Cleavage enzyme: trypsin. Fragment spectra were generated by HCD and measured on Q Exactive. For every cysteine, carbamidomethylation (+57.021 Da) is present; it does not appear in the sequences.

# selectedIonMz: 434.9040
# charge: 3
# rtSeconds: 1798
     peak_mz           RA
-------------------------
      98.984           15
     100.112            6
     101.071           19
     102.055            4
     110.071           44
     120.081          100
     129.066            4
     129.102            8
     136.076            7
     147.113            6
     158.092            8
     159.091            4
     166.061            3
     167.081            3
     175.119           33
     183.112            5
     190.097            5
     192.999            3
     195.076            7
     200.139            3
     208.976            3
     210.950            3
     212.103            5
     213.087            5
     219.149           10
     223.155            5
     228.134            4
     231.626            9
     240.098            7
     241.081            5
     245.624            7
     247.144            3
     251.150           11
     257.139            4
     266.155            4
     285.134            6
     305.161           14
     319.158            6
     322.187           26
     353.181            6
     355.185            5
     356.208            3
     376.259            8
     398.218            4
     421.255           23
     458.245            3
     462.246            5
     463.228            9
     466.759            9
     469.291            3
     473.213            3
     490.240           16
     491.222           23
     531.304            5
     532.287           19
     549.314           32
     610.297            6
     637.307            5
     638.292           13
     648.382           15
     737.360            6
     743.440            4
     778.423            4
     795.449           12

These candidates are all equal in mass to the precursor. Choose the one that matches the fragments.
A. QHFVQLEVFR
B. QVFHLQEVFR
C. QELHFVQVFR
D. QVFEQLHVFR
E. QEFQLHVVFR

C; QELHFVQVFR.

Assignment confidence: 0.99
Peak annotations: 175.119 y1, 322.187 y2, 421.255 y3, 549.314 y4, 648.382 y5, 795.449 y6, 466.759 y7(2+), 158.092 y1-NH3, 305.161 y2-NH3, 531.304 y4-H2O, 532.287 y4-NH3, 778.423 y6-NH3, 458.245 y7-NH3(2+), 240.098 b2-H2O, 241.081 b2-NH3, 353.181 b3-H2O, 490.240 b4-H2O, 491.222 b4-NH3, 245.624 b4-H2O(2+), 637.307 b5-H2O, 638.292 b5-NH3, 319.158 b5-H2O(2+), 737.360 b6-NH3, 101.071 a1, 200.139 internal VQ-CO, 219.149 internal FV-CO, 223.155 internal LH-CO, 228.134 internal VQ, 247.144 internal FV, 251.150 internal LH, 257.139 internal HF-CO, 285.134 internal HF, 398.218 internal LHF, 102.055 imm. E, 110.071 imm. H, 120.081 imm. F